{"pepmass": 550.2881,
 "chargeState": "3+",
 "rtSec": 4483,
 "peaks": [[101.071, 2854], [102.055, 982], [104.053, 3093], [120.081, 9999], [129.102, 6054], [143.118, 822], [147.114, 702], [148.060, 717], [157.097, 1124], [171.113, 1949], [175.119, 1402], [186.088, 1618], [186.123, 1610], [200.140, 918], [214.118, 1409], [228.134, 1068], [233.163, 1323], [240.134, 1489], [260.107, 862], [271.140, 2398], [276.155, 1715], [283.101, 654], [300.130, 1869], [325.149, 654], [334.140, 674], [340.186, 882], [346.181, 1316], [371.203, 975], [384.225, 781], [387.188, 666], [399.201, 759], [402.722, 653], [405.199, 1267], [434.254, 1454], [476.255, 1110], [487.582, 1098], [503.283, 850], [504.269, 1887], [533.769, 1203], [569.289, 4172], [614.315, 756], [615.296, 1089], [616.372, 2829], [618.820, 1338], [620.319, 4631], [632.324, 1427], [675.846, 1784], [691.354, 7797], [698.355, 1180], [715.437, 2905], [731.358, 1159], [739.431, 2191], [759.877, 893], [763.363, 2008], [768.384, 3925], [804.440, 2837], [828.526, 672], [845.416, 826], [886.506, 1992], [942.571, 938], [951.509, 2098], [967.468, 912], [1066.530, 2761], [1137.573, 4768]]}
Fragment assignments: Imm-Q at 101.071, Imm-M at 104.053, Imm-F at 120.081, a2 at 143.118, b2 at 171.113, y1 at 175.119, int. GQ at 186.088, int. NV-CO at 186.123, int. NV at 214.118, int. GQN at 300.130, int. ADF at 334.140, y6^2 at 346.181, int. GQNV at 399.201, y7^2 at 402.722, y3 at 434.254, y8^2 at 476.255, y9^2 at 533.769, y10^2 at 569.289, y11^2 at 618.820, y5 at 620.319, y12^2 at 675.846, y6 at 691.354, b7 at 698.355, y13-NH3^2 at 731.358, y14-NH3^2 at 759.877, y14^2 at 768.384, y7 at 804.440, b8 at 845.416, y8 at 951.509, y9 at 1066.530, y10 at 1137.573
Candidates, best first:
1. IGQNVADFLAADMKR (99%)
Theoretical neutral mass: 1647.8403 Da
Precursor mass error: +1.3 ppm
Share of listed intensity explained: 61%
Measured neutral mass: 1647.842 Da
Order not shown by the fragments: A11-D12, M13-K14
Apparently also in the isolation window: KTPLELGFMQVEKE, charge 3, m/z 550.30; its peaks: y1 at 148.060, y2 at 276.155, y3 at 405.199, y4 at 504.269, y5 at 632.324, b7 at 739.431, y6 at 763.363, b8 at 886.506

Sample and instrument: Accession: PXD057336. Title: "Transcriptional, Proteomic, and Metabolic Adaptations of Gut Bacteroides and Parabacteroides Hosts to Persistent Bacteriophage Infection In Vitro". Proteins were cut into peptides with trypsin. Fragmentation by HCD; spectra measured on Orbitrap Exploris 480.